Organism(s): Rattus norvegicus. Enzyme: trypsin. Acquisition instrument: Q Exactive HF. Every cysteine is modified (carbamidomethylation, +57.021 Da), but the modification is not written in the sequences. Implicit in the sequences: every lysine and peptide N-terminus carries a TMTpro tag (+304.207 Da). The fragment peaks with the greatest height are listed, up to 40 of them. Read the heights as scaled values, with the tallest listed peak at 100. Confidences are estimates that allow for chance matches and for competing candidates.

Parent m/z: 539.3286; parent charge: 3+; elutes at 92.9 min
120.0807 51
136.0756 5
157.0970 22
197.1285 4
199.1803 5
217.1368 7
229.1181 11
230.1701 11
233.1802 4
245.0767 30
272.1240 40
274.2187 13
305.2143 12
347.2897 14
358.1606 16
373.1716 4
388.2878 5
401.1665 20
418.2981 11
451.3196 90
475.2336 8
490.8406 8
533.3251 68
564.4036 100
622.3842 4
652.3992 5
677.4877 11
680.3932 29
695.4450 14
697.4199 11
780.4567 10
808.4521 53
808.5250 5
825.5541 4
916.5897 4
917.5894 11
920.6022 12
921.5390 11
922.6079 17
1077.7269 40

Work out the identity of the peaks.
y2 = 564.4036, y1 = 451.3196, b2 = 533.3251, b4 = 808.4521, immonium F = 120.0807, b3 = 680.3932, y3 = 695.4450, whole tag = 305.2143, b1 = 418.2981, b5 = 921.5390, a4 = 780.4567, y4 = 808.5250, a3 = 652.3992

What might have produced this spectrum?
* LDFQLMLK: 99%

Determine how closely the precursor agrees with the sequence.
The calculated value is m/z 539.3294, and the resulting error is -1.5 ppm.

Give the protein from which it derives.
Semaphorin 6D (Sema6d, A0A0G2JZC4), residues 57 to 64.